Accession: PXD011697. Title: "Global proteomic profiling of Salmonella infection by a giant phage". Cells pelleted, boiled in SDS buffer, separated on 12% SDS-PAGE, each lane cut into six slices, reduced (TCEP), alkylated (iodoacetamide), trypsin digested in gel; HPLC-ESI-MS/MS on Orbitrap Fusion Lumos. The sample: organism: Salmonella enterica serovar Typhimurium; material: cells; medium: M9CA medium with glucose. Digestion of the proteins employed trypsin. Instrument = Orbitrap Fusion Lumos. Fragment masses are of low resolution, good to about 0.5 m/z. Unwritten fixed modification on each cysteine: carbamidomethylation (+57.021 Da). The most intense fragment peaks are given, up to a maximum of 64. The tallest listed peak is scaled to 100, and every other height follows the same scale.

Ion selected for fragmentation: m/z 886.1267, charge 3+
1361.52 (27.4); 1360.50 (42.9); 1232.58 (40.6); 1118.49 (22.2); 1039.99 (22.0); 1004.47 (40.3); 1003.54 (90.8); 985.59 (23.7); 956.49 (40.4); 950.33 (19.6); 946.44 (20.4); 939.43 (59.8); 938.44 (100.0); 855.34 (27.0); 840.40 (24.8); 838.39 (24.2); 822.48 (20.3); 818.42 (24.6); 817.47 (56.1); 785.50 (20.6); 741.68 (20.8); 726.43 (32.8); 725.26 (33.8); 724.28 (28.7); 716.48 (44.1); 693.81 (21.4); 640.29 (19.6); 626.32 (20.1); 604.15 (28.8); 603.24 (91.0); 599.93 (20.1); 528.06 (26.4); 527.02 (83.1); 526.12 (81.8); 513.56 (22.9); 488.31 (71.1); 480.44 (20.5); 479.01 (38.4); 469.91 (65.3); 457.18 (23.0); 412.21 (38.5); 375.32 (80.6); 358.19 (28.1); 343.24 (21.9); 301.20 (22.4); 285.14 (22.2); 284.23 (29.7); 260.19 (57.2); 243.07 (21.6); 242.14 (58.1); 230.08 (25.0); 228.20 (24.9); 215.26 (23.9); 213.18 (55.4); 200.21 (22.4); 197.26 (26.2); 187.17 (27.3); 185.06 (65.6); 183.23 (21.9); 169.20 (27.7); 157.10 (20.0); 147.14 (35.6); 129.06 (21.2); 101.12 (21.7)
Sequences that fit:
1. VLAQDNTLTIQVGANDGETIDIDLK (prob. 99%)
Monoisotopic mass: 2655.3603 Da; Bond coverage: 16 of 24; Neutral mass: 2655.358 Da; Order not fixed by the main ion series: V1-L2, D5-L8, I10-A14
Annotation:
mz,ion
147.14,y1
260.19,y2
375.32,y3
488.31,y4
603.24,y5
716.48,y6
817.47,y7
946.44,y8
1003.54,y9
1118.49,y10
1232.58,y11
213.18,b2
284.23,b3
412.21,b4
855.34,b8
956.49,b9
129.06,y1-H2O
242.14,y2-H2O
358.19,y3-NH3
985.59,y9-H2O
785.50,y15-H2O(2+)
724.28,b7-H2O
838.39,b8-NH3
185.06,a2
604.15,y5 iso1
818.42,y7 iso1
1004.47,y9 iso1